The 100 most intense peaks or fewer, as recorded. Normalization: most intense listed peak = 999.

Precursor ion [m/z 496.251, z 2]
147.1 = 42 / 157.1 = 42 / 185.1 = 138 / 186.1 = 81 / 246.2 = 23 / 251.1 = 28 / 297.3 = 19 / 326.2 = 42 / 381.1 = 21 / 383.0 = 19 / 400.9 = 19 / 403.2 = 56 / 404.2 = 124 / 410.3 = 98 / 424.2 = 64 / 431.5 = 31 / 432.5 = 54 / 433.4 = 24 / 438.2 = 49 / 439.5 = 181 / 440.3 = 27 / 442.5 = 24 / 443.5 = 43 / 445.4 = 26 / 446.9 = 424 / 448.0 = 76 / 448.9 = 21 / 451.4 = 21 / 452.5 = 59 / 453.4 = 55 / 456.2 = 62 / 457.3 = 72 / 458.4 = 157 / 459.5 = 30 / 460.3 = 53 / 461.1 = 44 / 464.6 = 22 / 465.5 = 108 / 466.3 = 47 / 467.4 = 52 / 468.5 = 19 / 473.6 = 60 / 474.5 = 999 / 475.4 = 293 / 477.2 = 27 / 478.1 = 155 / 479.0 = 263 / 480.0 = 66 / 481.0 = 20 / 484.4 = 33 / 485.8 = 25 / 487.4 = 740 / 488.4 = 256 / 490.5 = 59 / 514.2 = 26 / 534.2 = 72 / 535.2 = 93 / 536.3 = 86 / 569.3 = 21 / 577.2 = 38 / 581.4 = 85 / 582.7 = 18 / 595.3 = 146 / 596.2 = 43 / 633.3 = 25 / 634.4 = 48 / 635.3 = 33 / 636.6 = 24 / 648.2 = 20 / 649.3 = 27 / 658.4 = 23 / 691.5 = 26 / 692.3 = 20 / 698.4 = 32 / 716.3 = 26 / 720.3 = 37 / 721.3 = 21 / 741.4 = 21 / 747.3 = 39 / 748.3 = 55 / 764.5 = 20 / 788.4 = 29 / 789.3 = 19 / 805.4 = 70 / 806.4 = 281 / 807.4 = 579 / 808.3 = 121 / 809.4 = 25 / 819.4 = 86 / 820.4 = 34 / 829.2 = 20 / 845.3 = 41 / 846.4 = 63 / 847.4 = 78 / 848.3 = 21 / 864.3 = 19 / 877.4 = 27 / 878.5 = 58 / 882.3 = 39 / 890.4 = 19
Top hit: ALATTEEEK
Match confidence: 98%
Modified residues: none | Share of listed intensity explained: 26% | Bond coverage: 4 of 8 | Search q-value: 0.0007 | Measured neutral mass: 990.487 Da | Order not fixed by the main ion series: A1-L2, A3-T5
Annotated peaks: [(487.4, "p-H2O^2"), (807.4, "y7"), (458.4, "b5"), (185.1, "b2"), (404.2, "y7^2"), (808.3, "y7+i"), (534.2, "y4"), (147.1, "y1"), (157.1, "a2"), (845.3, "b8"), (698.4, "b7-H2O"), (459.5, "b5+i"), (716.3, "b7"), (569.3, "b6-H2O")]

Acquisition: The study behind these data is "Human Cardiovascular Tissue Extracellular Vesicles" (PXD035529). The sample: organism: Homo sapiens; material: carotid artery tissue extracellular vesicles. Cleavage enzyme: trypsin. The mass spectrometer used was Orbitrap Fusion Lumos, with CID as the fragmentation method. Fragment tolerance: 0.5 m/z.